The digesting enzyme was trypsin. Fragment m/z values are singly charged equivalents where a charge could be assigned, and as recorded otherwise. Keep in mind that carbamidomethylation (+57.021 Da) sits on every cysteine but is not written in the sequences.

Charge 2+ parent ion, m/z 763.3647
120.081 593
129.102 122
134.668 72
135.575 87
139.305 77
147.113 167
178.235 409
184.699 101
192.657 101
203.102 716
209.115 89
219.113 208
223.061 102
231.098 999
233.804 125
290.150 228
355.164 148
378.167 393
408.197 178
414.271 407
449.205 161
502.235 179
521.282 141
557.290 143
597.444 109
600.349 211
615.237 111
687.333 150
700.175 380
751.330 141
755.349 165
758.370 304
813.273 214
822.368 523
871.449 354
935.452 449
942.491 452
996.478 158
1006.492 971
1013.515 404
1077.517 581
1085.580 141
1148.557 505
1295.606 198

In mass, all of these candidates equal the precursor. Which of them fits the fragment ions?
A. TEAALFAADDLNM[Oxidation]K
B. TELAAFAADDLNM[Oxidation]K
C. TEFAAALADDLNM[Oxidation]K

Result: C, TEFAAALADDLNM[Oxidation]K.

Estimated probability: 0.99
Peaks accounted for:
- 147.113: y1
- 408.197: y3
- 521.282: y4
- 751.330: y6
- 822.368: y7
- 935.452: y8
- 1006.492: y9
- 1077.517: y10
- 1148.557: y11
- 231.098: b2
- 378.167: b3
- 449.205: b4
- 129.102: y1-H2O
- 687.333: y6-CH4SO
- 758.370: y7-CH4SO
- 871.449: y8-CH4SO
- 942.491: y9-CH4SO
- 502.235: b5-H2O
- 203.102: a2
- 219.113: int FA
- 290.150: int FAA
- 120.081: imm(F)